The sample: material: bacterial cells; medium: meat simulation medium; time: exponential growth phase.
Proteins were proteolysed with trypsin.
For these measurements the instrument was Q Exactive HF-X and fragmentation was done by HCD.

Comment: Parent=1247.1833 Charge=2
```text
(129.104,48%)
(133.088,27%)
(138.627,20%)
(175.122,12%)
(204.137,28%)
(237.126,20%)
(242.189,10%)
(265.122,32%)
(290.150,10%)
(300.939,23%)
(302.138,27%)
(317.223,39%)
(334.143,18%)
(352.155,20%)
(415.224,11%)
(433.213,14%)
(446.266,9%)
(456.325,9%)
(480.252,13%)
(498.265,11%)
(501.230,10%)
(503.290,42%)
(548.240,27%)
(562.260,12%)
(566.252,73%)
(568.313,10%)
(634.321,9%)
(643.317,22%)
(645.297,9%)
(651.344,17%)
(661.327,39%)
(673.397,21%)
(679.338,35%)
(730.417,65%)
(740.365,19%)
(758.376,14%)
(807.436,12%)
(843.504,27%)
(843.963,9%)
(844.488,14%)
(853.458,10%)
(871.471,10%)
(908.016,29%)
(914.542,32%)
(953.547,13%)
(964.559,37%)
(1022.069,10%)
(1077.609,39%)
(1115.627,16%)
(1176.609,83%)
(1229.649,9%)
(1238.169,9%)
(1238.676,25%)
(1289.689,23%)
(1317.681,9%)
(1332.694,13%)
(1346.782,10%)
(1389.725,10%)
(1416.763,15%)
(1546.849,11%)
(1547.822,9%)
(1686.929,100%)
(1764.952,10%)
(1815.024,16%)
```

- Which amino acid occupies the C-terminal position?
  It is lysine (K).

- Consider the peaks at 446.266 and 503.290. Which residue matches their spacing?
  Gap of 57.024 observed, consistent with residue mass 57.021 for glycine (G).

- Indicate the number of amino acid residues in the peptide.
  A total of 24 residues.

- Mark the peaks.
  204.137 is y2, 317.223 is y3, 446.266 is y4, 503.290 is y5, 673.397 is y7, 730.417 is y8, 843.504 is y9, 914.542 is y10, 1077.609 is y11, 1346.782 is y14, 1686.929 is y17, 843.963 is y17++, 1815.024 is y18, 908.016 is y18++, 964.559 is y19++, 1022.069 is y20++, 265.122 is b2, 352.155 is b3, 566.252 is b5, 679.338 is b6, 807.436 is b7, 1317.681 is b12, 1416.763 is b13, 129.104 is y1-H2O, 334.143 is b3-H2O, 433.213 is b4-H2O, 548.240 is b5-H2O, 661.327 is b6-H2O, 237.126 is a2, 651.344 is a6, 1289.689 is a12, 1238.169 is precursor-H2O++, 1238.676 is precursor-NH3++, 242.189 is internal IK, 302.138 is internal SVD, 415.224 is internal SVDI

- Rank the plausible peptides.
  1. TYSVDIKPNEVAVYALGGLGEIGK | high

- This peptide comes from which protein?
  Ribonuclease J (rnj, A0AB35G180, Leuconostoc gelidum), residues 2 to 25 (shared; other genes: 1).

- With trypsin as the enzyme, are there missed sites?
  Zero missed sites.

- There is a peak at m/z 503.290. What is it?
  m/z 503.290 = y5; the last 5 residues (GEIGK), charge 1+.

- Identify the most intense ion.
  What appears at m/z 1686.929 is y17, namely the last 17 residues (PNEVAVYALGGLGEIGK), charge 1+.